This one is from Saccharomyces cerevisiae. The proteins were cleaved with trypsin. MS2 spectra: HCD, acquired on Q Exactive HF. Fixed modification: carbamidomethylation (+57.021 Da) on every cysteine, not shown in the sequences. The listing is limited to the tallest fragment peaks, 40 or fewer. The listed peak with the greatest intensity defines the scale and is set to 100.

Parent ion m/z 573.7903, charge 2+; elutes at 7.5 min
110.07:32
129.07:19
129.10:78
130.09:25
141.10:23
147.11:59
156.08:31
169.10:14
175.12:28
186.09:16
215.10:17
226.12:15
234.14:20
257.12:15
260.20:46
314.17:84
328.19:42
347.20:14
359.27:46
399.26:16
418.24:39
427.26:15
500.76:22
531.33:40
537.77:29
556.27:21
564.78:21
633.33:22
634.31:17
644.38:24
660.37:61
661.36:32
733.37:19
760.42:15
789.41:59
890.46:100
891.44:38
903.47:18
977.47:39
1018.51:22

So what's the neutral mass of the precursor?
1145.566 Da = 2 × (m/z − 1.00728).

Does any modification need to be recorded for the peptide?
No modifications to list.

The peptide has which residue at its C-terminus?
Arginine, written R.

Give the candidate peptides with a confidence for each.
AGQTEELATAR
Assignment confidence: 0.99
Also possible: n/a

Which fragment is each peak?
890.46 -> y8 | 314.17 -> int(ELA) | 660.37 -> y6 | 789.41 -> y7 | 531.33 -> y5 | 418.24 -> y4 | 175.12 -> y1 | 500.76 -> y9-H2O²⁺ | 1018.51 -> y9 | 564.78 -> precursor-H2O²⁺ | 129.07 -> b2 | 257.12 -> b3 | 347.20 -> y3

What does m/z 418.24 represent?
At m/z 418.24 the ion is y4, which denotes the last 4 residues (ATAR), charge 1+.

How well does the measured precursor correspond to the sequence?
Theory gives m/z 573.7911; the error is then -1.4 ppm.